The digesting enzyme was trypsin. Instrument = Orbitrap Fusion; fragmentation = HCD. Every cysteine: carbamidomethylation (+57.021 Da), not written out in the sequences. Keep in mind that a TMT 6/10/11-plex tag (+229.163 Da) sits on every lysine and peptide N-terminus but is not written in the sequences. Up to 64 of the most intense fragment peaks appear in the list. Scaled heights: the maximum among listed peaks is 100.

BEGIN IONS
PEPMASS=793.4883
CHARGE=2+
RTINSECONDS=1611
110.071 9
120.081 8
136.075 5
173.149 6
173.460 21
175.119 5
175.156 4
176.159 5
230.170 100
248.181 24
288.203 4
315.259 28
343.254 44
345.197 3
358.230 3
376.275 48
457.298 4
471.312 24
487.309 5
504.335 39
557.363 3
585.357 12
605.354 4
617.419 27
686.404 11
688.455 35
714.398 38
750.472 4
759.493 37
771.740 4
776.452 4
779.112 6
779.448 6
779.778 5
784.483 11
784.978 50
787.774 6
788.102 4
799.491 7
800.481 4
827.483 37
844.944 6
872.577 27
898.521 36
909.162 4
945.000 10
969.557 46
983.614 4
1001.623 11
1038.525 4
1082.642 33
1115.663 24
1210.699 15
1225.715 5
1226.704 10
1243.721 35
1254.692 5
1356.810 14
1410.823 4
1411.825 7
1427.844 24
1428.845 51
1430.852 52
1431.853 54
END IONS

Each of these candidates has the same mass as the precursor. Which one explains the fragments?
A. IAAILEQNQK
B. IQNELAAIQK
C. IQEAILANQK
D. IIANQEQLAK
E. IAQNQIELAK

The peptide is IQNELAAIQK (B). Matched fragment ions of the b and y series: 6 for A, 18 for B, 9 for C, 6 for D and 4 for E.

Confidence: 99%
Annotation:
  230.170 cleaved tag
  315.259 a1
  343.254 b1
  376.275 y1
  471.312 b2
  487.309 y2-17
  504.335 y2
  557.363 a3
  585.357 b3
  617.419 y3
  686.404 a4
  688.455 y4
  714.398 b4
  759.493 y5
  784.483 prec-18(2+)
  784.978 prec-17(2+)
  799.491 a5
  827.483 b5
  872.577 y6
  898.521 b6
  969.557 b7
  983.614 y7-18
  1001.623 y7
  1082.642 b8
  1115.663 y8
  1210.699 b9
  1225.715 y9-18
  1226.704 y9-17
  1243.721 y9